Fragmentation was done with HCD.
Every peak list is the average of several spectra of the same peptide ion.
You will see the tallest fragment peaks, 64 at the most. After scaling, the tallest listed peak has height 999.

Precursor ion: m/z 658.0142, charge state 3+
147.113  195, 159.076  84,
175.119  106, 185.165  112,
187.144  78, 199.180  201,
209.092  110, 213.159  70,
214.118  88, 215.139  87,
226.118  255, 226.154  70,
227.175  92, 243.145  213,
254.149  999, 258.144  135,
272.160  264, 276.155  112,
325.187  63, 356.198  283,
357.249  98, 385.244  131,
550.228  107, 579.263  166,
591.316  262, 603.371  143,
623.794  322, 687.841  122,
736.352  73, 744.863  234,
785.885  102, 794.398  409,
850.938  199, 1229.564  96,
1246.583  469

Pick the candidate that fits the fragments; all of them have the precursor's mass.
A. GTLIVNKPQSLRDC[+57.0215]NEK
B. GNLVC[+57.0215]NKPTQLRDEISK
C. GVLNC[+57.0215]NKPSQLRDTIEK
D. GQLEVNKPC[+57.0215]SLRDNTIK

It's A: GTLIVNKPQSLRDC[+57.0215]NEK. Number of matched b and y ions: 12 for A, 2 for B, 2 for C and 1 for D.

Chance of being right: 0.99
Matched peaks: 147.113: y1+; 159.076: b2+; 185.165: int. IV-CO; 187.144: int. TL-CO; 199.180: int. LI-CO; 213.159: int. IV; 214.118: int. VN; 215.139: int. TL; 226.118: int. PQ; 226.154: int. KP; 227.175: int. LI; 243.145: int. NK; 254.149: b3-H2O+; 258.144: y2-H2O+; 272.160: b3+; 276.155: y2+; 357.249: a4+; 385.244: b4+; 550.228: y4+; 623.794: y10++; 687.841: y11++; 736.352: y12-NH3++; 744.863: y12++; 785.885: y13-NH3++; 794.398: y13++; 850.938: y14++; 1229.564: y10-NH3+; 1246.583: y10+